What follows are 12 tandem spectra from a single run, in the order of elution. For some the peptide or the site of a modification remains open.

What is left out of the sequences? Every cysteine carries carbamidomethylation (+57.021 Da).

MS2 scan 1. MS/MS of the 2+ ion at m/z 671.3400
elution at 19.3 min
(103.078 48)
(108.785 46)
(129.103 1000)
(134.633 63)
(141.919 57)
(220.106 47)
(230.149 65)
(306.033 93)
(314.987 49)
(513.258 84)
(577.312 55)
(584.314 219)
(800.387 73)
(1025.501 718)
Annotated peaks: 1025.501 [y8], 513.258 [y8(2+)], 230.149 [b2 +KT], 577.312 [b5 +SLM(+15.99)], 129.103 [y1-H2O]
Possible peptides: {"KTSLM(+15.99)NQYVNK": "30%"}

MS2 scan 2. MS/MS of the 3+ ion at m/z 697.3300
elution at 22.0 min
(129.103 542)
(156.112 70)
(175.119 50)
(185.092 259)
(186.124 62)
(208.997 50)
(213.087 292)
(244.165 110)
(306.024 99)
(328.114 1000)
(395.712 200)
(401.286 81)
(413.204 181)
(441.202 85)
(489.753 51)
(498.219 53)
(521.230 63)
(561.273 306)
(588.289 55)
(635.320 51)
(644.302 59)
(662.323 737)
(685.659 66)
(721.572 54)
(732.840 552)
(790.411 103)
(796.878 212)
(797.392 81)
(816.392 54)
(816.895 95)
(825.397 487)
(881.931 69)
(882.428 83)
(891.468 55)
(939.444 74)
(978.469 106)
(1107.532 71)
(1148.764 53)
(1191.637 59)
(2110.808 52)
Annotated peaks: 175.119 [y1 +R], 561.273 [y6], 662.323 [y7 +T], 790.411 [y8 +K], 395.712 [y8(2+)], 891.468 [y9 +T], 489.753 [y10(2+) +S], 1107.532 [y11 +E], 732.840 [y15(2+)], 796.878 [y16(2+) +K], 825.397 [y17(2+) +G], 881.931 [y18(2+) +L], 939.444 [y19(2+) +D], 213.087 [b2 +(+26.02)-AD], 328.114 [b3 +D], 441.202 [b4 +L], 498.219 [b5 +G], 644.302 [y7-H2O], 816.392 [y17-H2O(2+)], 816.895 [y17-NH3(2+)], 185.092 [a2], 413.204 [a4], 186.124 [internal GK], 882.428 [y18(2+)+i]
Possible peptides: {"(+26.02)-ADDLGKGGNEESTKTGNAGSR": "85%"}
Calculated mass: 2088.9672 Da | Mass error: +0.5 ppm | Backbone bonds with an ion: 12 of 20 | Order not fixed by the main ion series: A1-D2, G7-E10, G16-S20

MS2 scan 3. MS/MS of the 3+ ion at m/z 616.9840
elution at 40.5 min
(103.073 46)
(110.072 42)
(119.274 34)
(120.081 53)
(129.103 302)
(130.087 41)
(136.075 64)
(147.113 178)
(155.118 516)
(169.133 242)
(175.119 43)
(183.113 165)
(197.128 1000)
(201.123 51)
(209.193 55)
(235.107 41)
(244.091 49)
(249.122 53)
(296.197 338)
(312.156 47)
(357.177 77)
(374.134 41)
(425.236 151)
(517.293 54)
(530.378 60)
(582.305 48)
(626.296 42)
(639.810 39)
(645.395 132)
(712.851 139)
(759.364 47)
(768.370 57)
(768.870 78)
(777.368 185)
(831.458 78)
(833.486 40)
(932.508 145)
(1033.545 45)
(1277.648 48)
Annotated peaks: 147.113 [y1 +K], 530.378 [y4 +RKV], 645.395 [y5 +D], 831.458 [y7 +AD], 932.508 [y8 +T], 1033.545 [y9 +T], 517.293 [y9(2+)], 1277.648 [y11 +DE], 712.851 [y12(2+) +F], 777.368 [y13(2+) +E], 197.128 [b2 +(+26.02)-LG], 296.197 [b3 +V], 425.236 [b4 +E], 129.103 [y1-H2O], 130.087 [y1-NH3], 768.370 [y13-H2O(2+)], 768.870 [y13-NH3(2+)], 169.133 [a2], 120.081 [imm F]
Possible peptides: {"(+26.02)-LGVEFDETTADDRKVK": "90%"}
Calculated mass: 1847.9265 Da | Mass error: +2.0 ppm | Backbone bonds with an ion: 10 of 15 | Order not fixed by the main ion series: L1-G2, D6-E7, A10-D11, R13-V15

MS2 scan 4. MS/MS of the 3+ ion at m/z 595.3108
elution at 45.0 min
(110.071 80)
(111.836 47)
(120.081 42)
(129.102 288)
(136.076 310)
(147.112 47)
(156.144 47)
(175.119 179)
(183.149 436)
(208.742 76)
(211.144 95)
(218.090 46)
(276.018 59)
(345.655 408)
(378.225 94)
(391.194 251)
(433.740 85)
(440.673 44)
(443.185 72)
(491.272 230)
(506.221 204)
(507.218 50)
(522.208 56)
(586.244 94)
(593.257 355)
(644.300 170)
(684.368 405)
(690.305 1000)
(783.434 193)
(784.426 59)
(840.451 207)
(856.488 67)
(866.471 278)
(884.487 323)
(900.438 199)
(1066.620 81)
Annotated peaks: 175.119 [y1 +R], 391.194 [y3 +S(+27.99)T], 506.221 [y4 +D], 593.257 [y5 +S], 690.305 [y6 +P], 345.655 [y6(2+)], 900.438 [y8 +PI], 684.368 [b6], 783.434 [b7 +V], 884.487 [b8 +T], 491.272 [b9(2+) +P], 866.471 [b8-H2O], 433.740 [b8-H2O(2+)], 856.488 [a8], 183.149 [internal PI-CO], 211.144 [internal PI]
Possible peptides: {"IGRIEDVTPIPSDS(+27.99)TR": "60%", "IGRIEDVTPIPSDST(+27.99)R": "30%"}

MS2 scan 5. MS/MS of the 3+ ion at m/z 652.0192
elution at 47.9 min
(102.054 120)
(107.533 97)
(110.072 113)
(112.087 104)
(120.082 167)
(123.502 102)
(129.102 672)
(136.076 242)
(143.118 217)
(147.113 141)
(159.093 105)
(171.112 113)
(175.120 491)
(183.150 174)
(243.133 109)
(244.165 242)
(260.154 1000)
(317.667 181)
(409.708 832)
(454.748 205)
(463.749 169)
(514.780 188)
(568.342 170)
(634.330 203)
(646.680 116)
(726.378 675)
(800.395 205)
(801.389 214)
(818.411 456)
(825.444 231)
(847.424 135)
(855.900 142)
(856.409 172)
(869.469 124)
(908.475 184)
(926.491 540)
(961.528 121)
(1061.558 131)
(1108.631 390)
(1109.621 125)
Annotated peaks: 175.120 [y1 +R], 260.154 [y4(2+) +STR], 634.330 [y5 +D], 317.667 [y5(2+)], 818.411 [y7 +PS], 409.708 [y7(2+)], 514.780 [y9(2+) +PI], 726.378 [b6], 825.444 [b7 +V], 926.491 [b8 +T], 463.749 [b8(2+)], 800.395 [y7-H2O], 801.389 [y7-NH3], 908.475 [b8-H2O], 454.748 [b8-H2O(2+)], 243.133 [internal IE], 102.054 [imm E], 112.087 [imm R-NH3]
Possible peptides: {"(+42.01)-IGRIEDVTPIPSDSTRR": "30%"}

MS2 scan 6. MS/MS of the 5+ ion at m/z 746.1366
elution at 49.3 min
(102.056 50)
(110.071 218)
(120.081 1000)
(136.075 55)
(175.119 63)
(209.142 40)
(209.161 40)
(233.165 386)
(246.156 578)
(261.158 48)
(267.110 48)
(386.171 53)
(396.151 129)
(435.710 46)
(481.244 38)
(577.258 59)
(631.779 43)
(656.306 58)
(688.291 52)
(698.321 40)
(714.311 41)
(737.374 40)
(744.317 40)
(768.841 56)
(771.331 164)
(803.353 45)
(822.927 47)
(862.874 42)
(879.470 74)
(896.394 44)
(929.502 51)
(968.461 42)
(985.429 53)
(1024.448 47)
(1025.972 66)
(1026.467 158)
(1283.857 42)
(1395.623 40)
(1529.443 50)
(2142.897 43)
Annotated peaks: 175.119 [y1 +R], 246.156 [y2 +A], 577.258 [y5 +S(+27.99)TD], 714.311 [y6 +H], 771.331 [y7 +G], 386.171 [y7(2+)], 435.710 [y8(2+) +V], 985.429 [y9 +D], 688.291 [y12(2+) +NFE], 803.353 [y14(2+) +TE], 1024.448 [y29(3+)], 261.158 [b2 +FL], 656.306 [b5 +EEH], 968.461 [b18(2+)], 1025.972 [b19(2+) +D], 744.317 [y13-NH3(2+)], 233.165 [a2], 267.110 [internal EH], 396.151 [internal EEH], 102.056 [imm E], 110.071 [imm H], 120.081 [imm F], 1026.467 [b19(2+)+i]
Possible peptides: {"FLEEHPGGEEVLREQAGGDATENFEDVGHS(+27.99)TDAR": "25%", "FLEEHPGGEEVLREQAGGDATENFEDVGHST(+27.99)DAR": "10%"}

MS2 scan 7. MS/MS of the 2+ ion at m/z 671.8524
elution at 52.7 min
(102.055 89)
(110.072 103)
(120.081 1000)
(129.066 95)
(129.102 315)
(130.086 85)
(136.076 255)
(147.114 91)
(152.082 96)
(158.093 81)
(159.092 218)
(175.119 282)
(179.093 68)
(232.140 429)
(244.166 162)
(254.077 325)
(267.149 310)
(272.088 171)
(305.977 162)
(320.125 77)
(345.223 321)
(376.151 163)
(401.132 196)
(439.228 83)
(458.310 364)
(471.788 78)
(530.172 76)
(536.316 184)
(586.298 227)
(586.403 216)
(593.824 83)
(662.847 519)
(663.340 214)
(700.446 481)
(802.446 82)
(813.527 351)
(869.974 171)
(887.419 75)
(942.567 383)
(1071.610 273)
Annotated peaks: 175.119 [y1 +R], 232.140 [y2 +G], 345.223 [y3 +L], 458.310 [y4 +L], 586.403 [y5 +K], 700.446 [y6 +N], 813.527 [y7 +L], 942.567 [y8 +E], 471.788 [y8(2+)], 1071.610 [y9 +E], 536.316 [y9(2+)], 593.824 [y10(2+) +D], 272.088 [b2 +(+42.01)-ND], 401.132 [b3 +E], 530.172 [b4 +E], 158.093 [y1-NH3], 254.077 [b2-H2O], 129.066 [a1], 662.847 [p-H2O(2+)], 663.340 [p-NH3(2+)], 102.055 [imm E]
Possible peptides: {"(+42.01)-NDEELNKLLGR": "90%"}
Calculated mass: 1341.6888 Da | Mass error: +1.0 ppm | Backbone bonds with an ion: 10 of 10 | Order not fixed by the main ion series: none

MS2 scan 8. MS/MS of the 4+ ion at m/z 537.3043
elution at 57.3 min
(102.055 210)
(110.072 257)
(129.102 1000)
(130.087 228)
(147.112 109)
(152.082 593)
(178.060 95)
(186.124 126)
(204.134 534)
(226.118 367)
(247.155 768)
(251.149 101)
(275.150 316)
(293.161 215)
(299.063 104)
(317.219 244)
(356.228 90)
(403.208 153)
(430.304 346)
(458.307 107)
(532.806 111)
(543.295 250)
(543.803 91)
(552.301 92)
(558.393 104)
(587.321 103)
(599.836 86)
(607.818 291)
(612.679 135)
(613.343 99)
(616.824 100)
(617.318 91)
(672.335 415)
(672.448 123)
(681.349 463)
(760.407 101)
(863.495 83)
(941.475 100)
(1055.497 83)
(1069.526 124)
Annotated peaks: 147.112 [y1 +K], 204.134 [y2 +G], 317.219 [y3 +L], 430.304 [y4 +L], 558.393 [y5 +K], 672.448 [y6 +N], 863.495 [y15(2+)], 293.161 [b2 +(+42.01)-HL], 552.301 [b9(2+)], 616.824 [b10(2+) +E], 681.349 [b11(2+) +E], 129.102 [y1-H2O], 130.087 [y1-NH3], 186.124 [y2-H2O], 275.150 [b2-H2O], 403.208 [b3-H2O], 587.321 [b5-H2O], 543.295 [b9-H2O(2+)], 607.818 [b10-H2O(2+)], 672.335 [b11-H2O(2+)], 152.082 [a1], 532.806 [p-H2O(4+)], 356.228 [internal LNK], 102.055 [imm E], 110.072 [imm H]
Possible peptides: {"(+42.01)-HLQLAIRNDEELNKLLGK": "85%"}
Calculated mass: 2145.1906 Da | Mass error: -1.2 ppm | Backbone bonds with an ion: 11 of 17 | Order not fixed by the main ion series: H1-L2, L4-D9

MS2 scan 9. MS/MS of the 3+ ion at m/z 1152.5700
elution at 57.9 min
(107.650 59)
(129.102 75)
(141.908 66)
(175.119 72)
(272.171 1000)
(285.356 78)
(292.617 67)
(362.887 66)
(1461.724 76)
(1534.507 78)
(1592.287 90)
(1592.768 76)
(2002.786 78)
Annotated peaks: 175.119 [y1 +R], 272.171 [y2 +P], 1592.287 [b29(2+)]
Possible peptides: {"KLVTDQNISENWVIDSGAVSDWNVGRSPDPR isolated at M+1": "25%", "KLVTDQNISENWVIDSGAVSDWN(+0.98)VGRSPDPR": "10%", "KLVTDQN(+0.98)ISENWVIDSGAVSDWNVGRSPDPR": "10%", "KLVTDQNISEN(+0.98)WVIDSGAVSDWNVGRSPDPR": "10%"}

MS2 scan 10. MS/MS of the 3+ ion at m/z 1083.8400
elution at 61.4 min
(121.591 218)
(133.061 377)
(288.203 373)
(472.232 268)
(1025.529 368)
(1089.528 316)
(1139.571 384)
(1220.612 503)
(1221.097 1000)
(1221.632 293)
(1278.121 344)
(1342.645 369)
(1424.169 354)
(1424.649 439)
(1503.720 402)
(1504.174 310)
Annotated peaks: 288.203 [y2 +IR], 1025.529 [y19(2+)], 1139.571 [y21(2+) +VE], 1221.097 [y22(2+) +Y], 1424.649 [y25(2+) +YED], 1503.720 [y27(2+) +GT]
Possible peptides: {"DQGTYEDYVEGLRVFDKEGN(+0.98)GTVMGAEIR": "15%", "DQGTYEDYVEGLRVFDKEGNGTVMGAEIR isolated at M+1": "10%"}

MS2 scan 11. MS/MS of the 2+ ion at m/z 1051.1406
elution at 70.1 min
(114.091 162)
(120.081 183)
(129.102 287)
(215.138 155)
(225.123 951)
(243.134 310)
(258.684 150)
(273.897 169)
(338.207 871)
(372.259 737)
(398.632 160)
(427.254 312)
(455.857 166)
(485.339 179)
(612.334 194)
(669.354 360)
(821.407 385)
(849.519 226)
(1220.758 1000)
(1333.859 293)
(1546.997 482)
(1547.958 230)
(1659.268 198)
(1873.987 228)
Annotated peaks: 372.259 [y3 +PKK], 485.339 [y4 +L], 1220.758 [y11], 1333.859 [y12 +L], 243.134 [b2 +(+42.01)-VT], 427.254 [b4 +IA], 612.334 [b6 +QG], 669.354 [b7 +G], 129.102 [y1-H2O], 225.123 [b2-H2O], 338.207 [b3-H2O], 114.091 [a1], 215.138 [a2]
Possible peptides: {"(+42.01)-VTIAQGGVLPNIQAVLLPKK": "40%"}

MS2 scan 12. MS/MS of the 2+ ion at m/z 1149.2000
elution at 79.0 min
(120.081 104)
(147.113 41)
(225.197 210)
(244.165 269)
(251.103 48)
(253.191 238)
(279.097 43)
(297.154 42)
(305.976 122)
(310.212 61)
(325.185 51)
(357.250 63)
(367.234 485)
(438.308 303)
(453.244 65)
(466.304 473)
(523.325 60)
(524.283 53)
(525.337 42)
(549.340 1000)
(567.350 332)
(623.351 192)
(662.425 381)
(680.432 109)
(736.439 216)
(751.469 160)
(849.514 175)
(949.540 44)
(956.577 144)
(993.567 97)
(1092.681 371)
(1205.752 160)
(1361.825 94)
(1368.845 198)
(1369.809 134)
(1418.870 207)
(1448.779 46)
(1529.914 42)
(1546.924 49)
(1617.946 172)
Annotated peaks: 147.113 [y1 +K], 244.165 [y2 +P], 357.250 [y3 +L], 1092.681 [y10], 1205.752 [y11 +L], 1418.870 [y14 +GGV], 1546.924 [y15 +Q], 1617.946 [y16 +A], 253.191 [b2 +(+26.02)-LL], 310.212 [b3 +G], 367.234 [b4 +G], 466.304 [b5 +V], 567.350 [b6 +T], 680.432 [b7 +I], 751.469 [b8 +A], 993.567 [b11 +QGG], 1529.914 [b16], 549.340 [b6-H2O], 662.425 [b7-H2O], 225.197 [a2], 438.308 [a5], 325.185 [internal LPN], 453.244 [internal PNIQ], 524.283 [internal PNIQA], 623.351 [internal PNIQAV]
Possible peptides: {"(+26.02)-LLGGVTIAQGGVLPNIQAVLLPK": "90%"}
Calculated mass: 2296.3882 Da | Mass error: -1.2 ppm | Backbone bonds with an ion: 15 of 22 | Order not fixed by the main ion series: L1-L2, P14-I16, Q17-L20

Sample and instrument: The sample was taken from Homo sapiens. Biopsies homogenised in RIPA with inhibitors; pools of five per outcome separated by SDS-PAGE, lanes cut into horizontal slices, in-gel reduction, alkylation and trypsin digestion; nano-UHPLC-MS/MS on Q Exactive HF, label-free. Sample details: run type: fraction series; material: kidney cortex biopsy, pooled; fraction: gel slice 22. Digestion protease: trypsin. The measurements were made on Q Exactive HF.